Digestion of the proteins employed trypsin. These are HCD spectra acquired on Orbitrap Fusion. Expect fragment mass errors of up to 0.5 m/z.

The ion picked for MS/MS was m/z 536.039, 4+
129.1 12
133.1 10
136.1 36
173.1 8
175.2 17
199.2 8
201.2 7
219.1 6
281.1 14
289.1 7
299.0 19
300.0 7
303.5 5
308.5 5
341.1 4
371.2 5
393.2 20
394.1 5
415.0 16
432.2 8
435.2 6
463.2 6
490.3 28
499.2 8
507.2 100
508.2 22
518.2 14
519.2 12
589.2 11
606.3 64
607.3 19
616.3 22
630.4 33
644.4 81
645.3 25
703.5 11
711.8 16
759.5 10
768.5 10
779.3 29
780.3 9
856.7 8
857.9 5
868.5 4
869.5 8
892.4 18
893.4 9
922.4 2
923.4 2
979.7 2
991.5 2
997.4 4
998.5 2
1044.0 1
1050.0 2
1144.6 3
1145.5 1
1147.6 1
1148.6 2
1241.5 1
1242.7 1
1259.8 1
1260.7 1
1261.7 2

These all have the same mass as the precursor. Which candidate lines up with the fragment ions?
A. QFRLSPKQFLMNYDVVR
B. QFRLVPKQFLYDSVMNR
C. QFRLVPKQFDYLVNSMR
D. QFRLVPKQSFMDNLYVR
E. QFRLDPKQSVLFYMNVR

C, which is QFRLVPKQFDYLVNSMR. Matched b and y ions: 3 for A, 14 for B, 17 for C, 12 for D and 5 for E.

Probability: 99%
Annotated peaks: {"507.2": "y4", "644.4": "b5", "606.3": "y5", "136.1": "Imm-Y", "630.4": "b10(2+)", "490.3": "b8-18(2+) or y8-18(2+)", "645.3": "b5 13C", "508.2": "y4 13C", "393.2": "y3", "607.3": "y5 13C", "175.2": "y1", "711.8": "b11(2+)", "589.2": "y5-17", "768.5": "b12(2+)", "759.5": "b12-18(2+)", "869.5": "b7", "432.2": "b3", "289.1": "y2-17", "435.2": "b7(2+)", "371.2": "b6(2+)", "394.1": "y3 13C", "997.4": "y8", "998.5": "y8 13C"}